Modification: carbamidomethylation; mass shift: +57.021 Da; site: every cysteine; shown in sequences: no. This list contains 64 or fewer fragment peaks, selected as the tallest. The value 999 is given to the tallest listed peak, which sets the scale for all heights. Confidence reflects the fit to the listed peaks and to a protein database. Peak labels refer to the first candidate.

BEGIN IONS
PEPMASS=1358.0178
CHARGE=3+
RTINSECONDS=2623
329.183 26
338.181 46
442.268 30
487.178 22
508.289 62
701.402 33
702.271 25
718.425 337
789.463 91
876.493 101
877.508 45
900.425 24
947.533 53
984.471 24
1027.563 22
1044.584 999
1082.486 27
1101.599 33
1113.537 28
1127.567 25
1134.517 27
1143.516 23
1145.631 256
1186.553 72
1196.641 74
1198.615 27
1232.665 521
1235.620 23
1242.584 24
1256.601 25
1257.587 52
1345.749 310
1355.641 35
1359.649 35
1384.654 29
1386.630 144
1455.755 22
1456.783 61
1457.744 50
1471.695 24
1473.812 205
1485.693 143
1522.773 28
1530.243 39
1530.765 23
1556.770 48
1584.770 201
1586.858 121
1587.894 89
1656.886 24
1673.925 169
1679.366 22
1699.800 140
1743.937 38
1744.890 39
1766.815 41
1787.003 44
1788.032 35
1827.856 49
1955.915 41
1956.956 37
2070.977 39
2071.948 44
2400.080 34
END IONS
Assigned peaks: 338.18 (y2 +YR), 508.29 (y4 +GL), 718.43 (y6 +PI), 789.46 (y7 +A), 876.49 (y8 +S), 947.53 (y9 +A), 1044.58 (y10 +P), 1145.63 (y11 +T), 1232.67 (y12 +S), 1345.75 (y13 +L), 1473.81 (y14 +Q), 1673.93 (y16 +SL), 1787.00 (y17 +L), 1186.55 (b11), 1257.59 (b12 +A), 1386.63 (b13 +E), 1485.69 (b14 +V), 1584.77 (b15 +V), 1699.80 (b16 +D), 1827.86 (b17 +Q), 1955.92 (b18 +Q), 1143.52 (b21++ +DNT), 701.40 (y6-NH3), 1027.56 (y10-NH3), 1456.78 (y14-NH3), 1656.89 (y16-NH3), 1134.52 (b21-H2O++), 1355.64 (b25-NH3++), 1556.77 (a15), 329.18 (internal NTL), 442.27 (internal LSLQ), 487.18 (internal DQQD)
Peptide: LSDAAEEGAWRAEVVDQQDNTLSLQLSTPASAPIGLYR
Confidence: almost certain, 99%
Mods: none; Calculated mass: 4071.0185 Da; Precursor error: +3.2 ppm; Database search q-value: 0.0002; From protein: Protein-glutamine gamma-glutamyltransferase 2 (TGM2, A0A0B8RZZ6); Location: 79-116; Organism: Sus scrofa

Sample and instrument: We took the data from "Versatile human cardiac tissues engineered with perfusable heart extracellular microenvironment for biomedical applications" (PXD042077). Source organism: Sus scrofa domesticus. Sample details: material: decellularized heart extracellular matrix hydrogel. Enzyme used for proteolysis: trypsin. Fragment spectra were generated by HCD and measured on Q Exactive HF.